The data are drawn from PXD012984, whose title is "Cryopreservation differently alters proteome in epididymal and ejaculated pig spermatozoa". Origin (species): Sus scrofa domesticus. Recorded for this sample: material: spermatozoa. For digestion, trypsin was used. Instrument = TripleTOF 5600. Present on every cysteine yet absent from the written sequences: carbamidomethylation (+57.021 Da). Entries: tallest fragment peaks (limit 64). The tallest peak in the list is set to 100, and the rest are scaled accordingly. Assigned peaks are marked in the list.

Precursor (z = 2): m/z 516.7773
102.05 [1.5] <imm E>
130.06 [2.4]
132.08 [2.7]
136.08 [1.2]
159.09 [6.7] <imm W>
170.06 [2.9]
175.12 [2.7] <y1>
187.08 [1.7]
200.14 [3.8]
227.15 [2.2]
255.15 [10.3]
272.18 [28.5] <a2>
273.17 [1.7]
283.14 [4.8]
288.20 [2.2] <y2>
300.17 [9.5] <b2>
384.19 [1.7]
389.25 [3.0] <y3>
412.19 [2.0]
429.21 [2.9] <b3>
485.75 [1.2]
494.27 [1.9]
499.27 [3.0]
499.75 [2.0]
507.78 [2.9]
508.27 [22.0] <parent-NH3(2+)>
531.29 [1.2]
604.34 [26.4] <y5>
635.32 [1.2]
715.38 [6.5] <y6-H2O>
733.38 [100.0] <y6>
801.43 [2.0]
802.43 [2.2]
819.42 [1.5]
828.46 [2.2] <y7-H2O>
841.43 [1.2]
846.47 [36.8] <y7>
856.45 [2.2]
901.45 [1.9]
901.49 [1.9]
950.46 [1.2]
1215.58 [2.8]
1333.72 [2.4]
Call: WLESQTLR
Chance of being right: 0.99
Modifications: none; Share of listed intensity explained: 78%; Bonds covered: 6 of 7; Neutral mass: 1031.540 Da; Stretches of unproven order: S4-Q5